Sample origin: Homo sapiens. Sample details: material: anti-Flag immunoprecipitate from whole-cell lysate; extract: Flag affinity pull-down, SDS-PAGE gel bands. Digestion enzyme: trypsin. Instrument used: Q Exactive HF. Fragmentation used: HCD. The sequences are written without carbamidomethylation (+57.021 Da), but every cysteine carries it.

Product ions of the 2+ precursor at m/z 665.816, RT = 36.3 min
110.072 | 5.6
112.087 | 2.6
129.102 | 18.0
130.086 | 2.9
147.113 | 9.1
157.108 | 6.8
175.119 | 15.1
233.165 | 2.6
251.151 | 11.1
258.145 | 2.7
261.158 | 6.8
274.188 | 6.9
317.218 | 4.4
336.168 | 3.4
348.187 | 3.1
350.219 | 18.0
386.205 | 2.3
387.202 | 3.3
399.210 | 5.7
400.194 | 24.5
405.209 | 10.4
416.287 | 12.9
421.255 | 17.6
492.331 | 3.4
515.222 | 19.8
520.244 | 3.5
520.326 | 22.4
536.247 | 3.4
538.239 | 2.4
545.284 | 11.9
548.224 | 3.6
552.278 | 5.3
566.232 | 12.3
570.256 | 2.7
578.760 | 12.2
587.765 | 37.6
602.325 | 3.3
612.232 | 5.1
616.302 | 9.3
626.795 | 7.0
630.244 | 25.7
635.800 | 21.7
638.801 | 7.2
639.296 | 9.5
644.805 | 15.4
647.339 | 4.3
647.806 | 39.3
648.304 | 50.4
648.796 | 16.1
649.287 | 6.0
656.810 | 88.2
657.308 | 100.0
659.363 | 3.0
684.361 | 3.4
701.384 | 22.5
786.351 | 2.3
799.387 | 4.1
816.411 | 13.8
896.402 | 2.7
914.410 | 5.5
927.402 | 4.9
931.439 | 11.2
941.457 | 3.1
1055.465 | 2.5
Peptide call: RGADDDRPSWR
ID confidence: confident
Matched intensity: 50%
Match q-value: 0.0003
Protein match: Eukaryotic translation initiation factor 3 subunit A (EIF3A, Q14152)
Protein positions: 980-990
Organism: Homo sapiens
Precursor neutral mass: 1329.617 Da
Order not shown by the fragments: G2-D4, P8-W10
Fragment assignments:
112.087  imm. R-NH3
157.108  y1-H2O
175.119  y1
400.194  b4
515.222  b5
545.284  y4
578.760  b10(2+)
587.765  y10(2+)
612.232  b6-H2O
630.244  b6
656.810  precursor-H2O(2+)
657.308  precursor-NH3(2+)
684.361  y5-NH3
701.384  y5
786.351  b7
799.387  y6-NH3
816.411  y6
914.410  y7-NH3
931.439  y7